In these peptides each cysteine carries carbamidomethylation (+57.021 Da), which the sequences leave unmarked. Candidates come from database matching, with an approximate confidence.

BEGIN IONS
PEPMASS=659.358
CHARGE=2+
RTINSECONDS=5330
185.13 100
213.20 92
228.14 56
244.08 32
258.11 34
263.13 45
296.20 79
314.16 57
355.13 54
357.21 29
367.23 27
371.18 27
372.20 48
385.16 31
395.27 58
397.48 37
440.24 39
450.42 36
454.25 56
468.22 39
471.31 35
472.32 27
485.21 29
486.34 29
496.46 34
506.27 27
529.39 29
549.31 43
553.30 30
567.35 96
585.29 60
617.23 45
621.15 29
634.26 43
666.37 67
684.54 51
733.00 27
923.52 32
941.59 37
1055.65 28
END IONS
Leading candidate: VLTVTAVQENLM
Assignment confidence: 99%
Other candidates: none found
Theoretical neutral mass: 1316.7010 Da
Explained intensity: 45%
Bond coverage: 7 of 11
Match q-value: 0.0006
Protein: Trifunctional purine biosynthetic protein adenosine-3 (Gart, Q64737)
Location: 386-397
Precursor neutral mass: 1316.701 Da
Order taken from the database: V1-L2, V4-A6, L11-M12
Annotation:
263.13  y2 +LM
506.27  y4 +EN
634.26  y5 +Q
213.20  b2 +VL
314.16  b3 +T
585.29  b6 +VTA
684.54  b7 +V
941.59  b9 +QE
1055.65  b10 +N
296.20  b3-18
395.27  b4-18
567.35  b6-18
923.52  b9-18
185.13  a2

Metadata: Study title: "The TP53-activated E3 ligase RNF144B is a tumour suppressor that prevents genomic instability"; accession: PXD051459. Sampled organism(s): Mus musculus. Sample details: material: oncogene-expressing (E1A, HRas G12V) mouse embryonic fibroblasts; genotype: Rnf144b knockdown (shRNA); medium: DMEM with 10% FBS. Cleaved with trypsin. For these measurements the instrument was Orbitrap Eclipse and fragmentation was done by HCD. Fragment masses are of low resolution, good to about 0.5 m/z.